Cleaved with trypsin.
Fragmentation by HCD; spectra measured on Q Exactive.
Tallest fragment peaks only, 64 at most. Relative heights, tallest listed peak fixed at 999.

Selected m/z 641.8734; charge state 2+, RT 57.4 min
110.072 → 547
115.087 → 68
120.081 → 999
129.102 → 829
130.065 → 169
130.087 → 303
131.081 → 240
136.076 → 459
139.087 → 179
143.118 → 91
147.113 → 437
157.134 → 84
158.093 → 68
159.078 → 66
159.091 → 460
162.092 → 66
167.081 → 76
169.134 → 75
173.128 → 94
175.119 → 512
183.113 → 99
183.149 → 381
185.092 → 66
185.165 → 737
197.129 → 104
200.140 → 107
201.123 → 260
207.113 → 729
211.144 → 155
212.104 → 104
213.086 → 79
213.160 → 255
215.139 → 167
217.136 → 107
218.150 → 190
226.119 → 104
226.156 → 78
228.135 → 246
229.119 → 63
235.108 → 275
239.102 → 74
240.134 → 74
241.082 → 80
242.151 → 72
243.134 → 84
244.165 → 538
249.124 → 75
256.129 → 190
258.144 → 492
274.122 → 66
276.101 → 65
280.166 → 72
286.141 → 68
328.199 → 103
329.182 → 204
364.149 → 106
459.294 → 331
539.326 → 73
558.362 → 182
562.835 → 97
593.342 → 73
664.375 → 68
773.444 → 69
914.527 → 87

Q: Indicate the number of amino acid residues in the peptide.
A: It contains 11 residues.

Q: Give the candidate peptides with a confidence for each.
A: [+57.0215]-TPLENLVLQAK - 90%

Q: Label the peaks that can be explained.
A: 129.102 -> y(1)-H2O, 130.087 -> y(1)-NH3, 131.081 -> a(1), 147.113 -> y(1), 159.078 -> b(1), 200.140 -> y(2)-H2O, 201.123 -> y(2)-NH3, 218.150 -> y(2), 228.135 -> a(2), 256.129 -> b(2), 328.199 -> y(3)-H2O, 329.182 -> y(3)-NH3, 459.294 -> y(4), 558.362 -> y(5), 562.835 -> y(10)++, 914.527 -> y(8)

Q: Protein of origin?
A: ATP-dependent RNA helicase DHX30 (DHX30, Q7L2E3), residues 814 to 824.

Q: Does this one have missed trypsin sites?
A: Zero missed sites.